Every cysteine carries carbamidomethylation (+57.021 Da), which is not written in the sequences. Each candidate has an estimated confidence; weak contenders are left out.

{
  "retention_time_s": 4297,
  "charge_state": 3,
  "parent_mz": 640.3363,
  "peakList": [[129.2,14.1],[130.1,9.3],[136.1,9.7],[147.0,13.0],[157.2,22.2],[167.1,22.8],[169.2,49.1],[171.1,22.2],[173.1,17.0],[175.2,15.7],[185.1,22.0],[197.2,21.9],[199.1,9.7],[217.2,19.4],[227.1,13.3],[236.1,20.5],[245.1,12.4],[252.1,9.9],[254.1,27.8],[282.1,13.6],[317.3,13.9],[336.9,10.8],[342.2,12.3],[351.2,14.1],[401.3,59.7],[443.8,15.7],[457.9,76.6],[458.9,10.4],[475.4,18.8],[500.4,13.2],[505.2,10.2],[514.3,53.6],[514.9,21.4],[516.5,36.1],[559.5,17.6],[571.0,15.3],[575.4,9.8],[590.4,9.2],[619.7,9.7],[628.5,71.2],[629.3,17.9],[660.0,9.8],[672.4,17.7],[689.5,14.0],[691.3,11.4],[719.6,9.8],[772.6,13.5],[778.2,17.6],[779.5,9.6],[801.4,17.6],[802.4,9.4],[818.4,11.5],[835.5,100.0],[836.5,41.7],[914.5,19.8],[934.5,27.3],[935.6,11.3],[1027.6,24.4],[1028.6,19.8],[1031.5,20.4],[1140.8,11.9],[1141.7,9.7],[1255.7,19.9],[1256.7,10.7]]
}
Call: FLGLDVGVILSGMTPDER
Reliability: highly likely, 90%
Other possibilities: none
Modified residues: none; Monoisotopic mass: 1917.9870 Da; Explained intensity: 26%; Cleavages seen: 5 of 17; Neutral mass: 1917.987 Da
Peaks accounted for:
m/z 175.2: y1 +R
m/z 516.5: y4 +PDE
m/z 401.3: b8^2+
m/z 914.5: b9 +I
m/z 457.9: b9^2+
m/z 1027.6: b10 +L
m/z 514.3: b10^2+
m/z 157.2: y1-18
m/z 801.4: b8 or y15^2+
m/z 1028.6: b10 isotope

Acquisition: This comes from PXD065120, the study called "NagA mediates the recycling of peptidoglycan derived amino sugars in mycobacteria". Sample: Mycolicibacterium smegmatis. Experimental condition: material: whole cells; medium: Middlebrook 7H9; time: mid-exponential phase (OD600 0.8); genotype: wild type. The digesting enzyme was trypsin. The measurements were made on Orbitrap Fusion. Fragment m/z values are accurate only to about 0.5.